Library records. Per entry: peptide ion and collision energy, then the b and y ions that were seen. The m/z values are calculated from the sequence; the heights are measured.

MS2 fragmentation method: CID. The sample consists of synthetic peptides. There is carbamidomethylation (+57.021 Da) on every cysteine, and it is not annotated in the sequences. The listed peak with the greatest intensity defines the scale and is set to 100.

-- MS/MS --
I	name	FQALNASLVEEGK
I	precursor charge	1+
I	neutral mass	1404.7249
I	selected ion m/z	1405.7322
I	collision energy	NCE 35
460.255 2 (b4)
462.219 11 (y4)
561.288 35 (y5)
574.298 4 (b5)
645.336 22 (b6)
674.372 41 (y6)
732.367 11 (b7)
761.404 79 (y7)
832.441 55 (y8)
845.452 29 (b8)
944.520 52 (b9)
946.484 72 (y9)
1059.568 50 (y10)
1073.563 31 (b10)
1130.605 100 (y11)
1202.605 47 (b11)
1258.664 3 (y12)
1259.627 22 (b12)

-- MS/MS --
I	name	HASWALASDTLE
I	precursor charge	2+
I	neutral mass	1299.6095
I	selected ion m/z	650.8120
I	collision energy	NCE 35
209.103 1 (b2)
261.145 8 (y2)
296.135 1 (b3)
362.192 3 (y3)
369.190 1 (b7++)
412.706 1 (b8++)
470.220 2 (b9++)
477.219 10 (y4)
482.215 4 (b4)
520.743 32 (b10++)
553.252 12 (b5)
564.251 42 (y5)
577.285 100 (b11++)
635.288 32 (y6)
666.336 40 (b6)
737.373 58 (b7)
748.372 11 (y7)
819.409 5 (y8)
824.405 16 (b8)
939.432 8 (b9)
1005.489 2 (y9)
1040.480 27 (b10)
1092.521 1 (y10)
1153.564 21 (b11)
1163.558 1 (y11)

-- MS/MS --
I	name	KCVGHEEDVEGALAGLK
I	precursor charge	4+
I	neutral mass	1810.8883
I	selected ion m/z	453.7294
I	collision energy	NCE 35
145.070 1 (b2++)
147.113 2 (y1)
159.113 1 (y3++)
194.604 4 (b3++)
194.631 4 (y4++)
194.765 4 (b5+++)
223.115 1 (b4++)
251.173 18 (y5++)
260.197 2 (y2)
280.794 1 (b7+++)
286.692 5 (y6++)
289.133 1 (b2)
315.203 29 (y7++)
317.218 39 (y3)
319.136 2 (b8+++)
352.159 2 (b9+++)
379.724 6 (y8++)
388.201 53 (b3)
388.255 53 (y4)
395.173 28 (b10+++)
414.180 20 (b11+++)
420.687 7 (b7++)
429.258 1 (y9++)
445.223 7 (b4)
478.201 10 (b8++)
486.772 1 (y10++)
501.340 41 (y5)
518.240 8 (b15+++)
527.735 82 (b9++)
551.293 2 (y11++)
555.935 6 (b16+++)
561.938 3 (y16+++)
572.377 5 (y6)
582.282 1 (b5)
592.256 56 (b10++)
615.814 1 (y12++)
620.767 56 (b11++)
629.398 36 (y7)
656.285 100 (b12++)
684.344 1 (y13++)
711.324 1 (b6)
712.827 27 (b13++)
712.854 27 (y14++)
748.346 1 (b14++)
758.441 2 (y8)
762.389 1 (y15++)
776.857 3 (b15++)
840.367 1 (b7)
842.404 1 (y16++)
955.394 1 (b8)
1054.462 1 (b9)

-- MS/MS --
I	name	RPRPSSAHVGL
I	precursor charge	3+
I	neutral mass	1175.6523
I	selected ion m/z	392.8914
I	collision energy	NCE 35
132.102 2 (y1)
189.123 6 (y2)
205.635 1 (b3++)
213.129 1 (y4++)
254.161 1 (b2)
288.192 13 (y3)
292.164 1 (y6++)
335.680 1 (y7++)
341.193 1 (b6++)
376.712 5 (b7++)
384.206 3 (y8++)
410.262 1 (b3)
425.251 1 (y4)
445.241 100 (b8++)
462.257 1 (y9++)
494.775 21 (b9++)
496.288 1 (y5)
510.783 1 (y10++)
523.286 15 (b10++)
583.320 1 (y6)
594.347 1 (b5)
670.352 1 (y7)
681.379 1 (b6)
752.416 1 (b7)
767.405 1 (y8)
889.475 1 (b8)
1020.559 1 (y10)

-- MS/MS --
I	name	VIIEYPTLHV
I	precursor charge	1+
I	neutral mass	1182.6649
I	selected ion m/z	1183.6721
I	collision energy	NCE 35
368.229 2 (y3)
455.286 9 (b4)
469.277 2 (y4)
566.330 74 (y5)
618.350 18 (b5)
715.403 2 (b6)
729.393 60 (y6)
816.450 23 (b7)
858.436 14 (y7)
929.534 38 (b8)
971.520 15 (y8)
1066.593 100 (b9)
1084.604 16 (y9)

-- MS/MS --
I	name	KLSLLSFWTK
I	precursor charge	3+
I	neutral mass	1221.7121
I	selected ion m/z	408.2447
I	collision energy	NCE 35
147.113 5 (y1)
165.113 1 (b3++)
217.624 4 (y3++)
221.655 1 (b4++)
242.186 2 (b2)
248.160 4 (y2)
278.197 48 (b5++)
291.158 14 (y4++)
321.713 40 (b6++)
329.218 3 (b3)
334.674 100 (y5++)
391.216 22 (y6++)
395.247 6 (b7++)
434.240 30 (y3)
442.302 92 (b4)
488.287 10 (b8++)
491.274 2 (y8++)
538.811 12 (b9++)
547.816 4 (y9++)
555.386 57 (b5)
581.308 30 (y4)
642.419 11 (b6)
668.340 96 (y5)
781.424 1 (y6)
789.487 2 (b7)
981.540 1 (y8)

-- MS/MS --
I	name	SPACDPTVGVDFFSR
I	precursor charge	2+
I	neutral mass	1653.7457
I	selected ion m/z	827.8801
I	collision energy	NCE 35
256.129 4 (b3)
262.151 2 (y2)
409.219 5 (y3)
414.206 1 (y7++)
416.160 7 (b4)
514.264 2 (y9++)
531.187 45 (b5)
556.288 42 (y4)
562.790 4 (y10++)
620.304 1 (y11++)
628.240 1 (b6)
671.315 28 (y5)
700.319 5 (y12++)
729.287 8 (b7)
735.838 6 (y13++)
770.383 6 (y6)
784.364 17 (y14++)
885.377 3 (b9)
926.473 14 (y8)
984.445 12 (b10)
1027.521 6 (y9)
1099.472 11 (b11)
1124.573 100 (y10)
1239.600 23 (y11)
1246.541 3 (b12)
1393.609 2 (b13)
1399.631 9 (y12)
1470.668 3 (y13)
1480.641 2 (b14)